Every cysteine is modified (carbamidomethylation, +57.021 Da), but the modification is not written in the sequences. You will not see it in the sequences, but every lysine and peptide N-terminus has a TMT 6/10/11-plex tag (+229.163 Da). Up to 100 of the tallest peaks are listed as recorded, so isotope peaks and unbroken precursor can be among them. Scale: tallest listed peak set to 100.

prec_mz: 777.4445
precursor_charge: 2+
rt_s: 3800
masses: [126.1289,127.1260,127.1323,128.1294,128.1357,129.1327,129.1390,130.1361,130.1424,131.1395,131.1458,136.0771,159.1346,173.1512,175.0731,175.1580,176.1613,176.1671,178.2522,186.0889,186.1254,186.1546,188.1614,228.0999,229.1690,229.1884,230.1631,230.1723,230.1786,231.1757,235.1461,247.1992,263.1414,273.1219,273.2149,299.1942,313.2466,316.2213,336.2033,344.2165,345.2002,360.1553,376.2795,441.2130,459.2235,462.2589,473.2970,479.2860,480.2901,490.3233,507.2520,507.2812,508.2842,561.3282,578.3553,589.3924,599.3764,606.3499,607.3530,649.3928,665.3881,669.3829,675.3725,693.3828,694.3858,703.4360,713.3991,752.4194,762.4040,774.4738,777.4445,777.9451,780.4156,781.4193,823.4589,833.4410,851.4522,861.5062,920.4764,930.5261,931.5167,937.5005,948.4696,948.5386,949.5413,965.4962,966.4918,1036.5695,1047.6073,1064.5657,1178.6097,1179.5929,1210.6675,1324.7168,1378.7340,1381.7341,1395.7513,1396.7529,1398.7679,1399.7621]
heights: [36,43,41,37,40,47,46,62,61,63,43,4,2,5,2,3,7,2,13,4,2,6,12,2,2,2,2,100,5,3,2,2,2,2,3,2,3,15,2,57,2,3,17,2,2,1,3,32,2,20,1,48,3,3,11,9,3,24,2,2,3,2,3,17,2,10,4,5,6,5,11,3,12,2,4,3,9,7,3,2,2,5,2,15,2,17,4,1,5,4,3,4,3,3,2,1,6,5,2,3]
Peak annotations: 376.2795 (y1); 490.3233 (y2); 589.3924 (y3); 703.4360 (y4); 774.4738 (y5); 861.5062 (y6); 948.5386 (y7); 1047.6073 (y8); 1210.6675 (y9); 344.2165 (b1); 507.2812 (b2); 606.3499 (b3); 693.3828 (b4); 780.4156 (b5); 851.4522 (b6); 965.4962 (b7); 1064.5657 (b8); 1178.6097 (b9); 473.2970 (y2-NH3); 930.5261 (y7-H2O); 931.5167 (y7-NH3); 675.3725 (b4-H2O); 762.4040 (b5-H2O); 833.4410 (b6-H2O); 948.4696 (b7-NH3); 316.2213 (a1); 479.2860 (a2); 578.3553 (a3); 665.3881 (a4); 752.4194 (a5); 823.4589 (a6); 937.5005 (a7); 1036.5695 (a8); 777.4445 (precursor(2+)); 175.0731 (internal SS); 186.0889 (internal AN); 235.1461 (internal YV-CO); 263.1414 (internal YV); 273.1219 (internal SAN); 360.1553 (internal SSAN); 136.0771 (imm Y); 230.1723 (tag ion); 126.1289 (tag reporter); 127.1260 (tag reporter); 127.1323 (tag reporter); 128.1294 (tag reporter); 128.1357 (tag reporter); 129.1327 (tag reporter); 129.1390 (tag reporter); 130.1361 (tag reporter); 130.1424 (tag reporter); 131.1395 (tag reporter); 131.1458 (tag reporter); 231.1757 (tag ion isotope); 480.2901 (a2 isotope); 508.2842 (b2 isotope); 607.3530 (b3 isotope); 694.3858 (b4 isotope); 777.9451 (precursor(2+) isotope); 781.4193 (b5 isotope); 949.5413 (y7 isotope); 966.4918 (b7 isotope)
Peptide candidates:
#1 NYVSSANVNK, confident, 99%
Mods: only the fixed ones; Molecular formula: C62[13C]8H114N16[15N]2O21; Matched intensity: 89%; Bond coverage: 9 of 9; Observed mass: 1552.874 Da; Residues whose order the peaks leave open: none

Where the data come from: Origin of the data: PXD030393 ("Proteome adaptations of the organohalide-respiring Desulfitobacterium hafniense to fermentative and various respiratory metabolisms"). Taxon: Desulfitobacterium hafniense DCB-2. Recorded for this sample: strain: DCB-2; material: cells; extract: OFF-Gel peptide fraction; fraction: 12. Protein digestion was performed with trypsin. The instrument in this experiment was Orbitrap Fusion Lumos; ions were fragmented by HCD.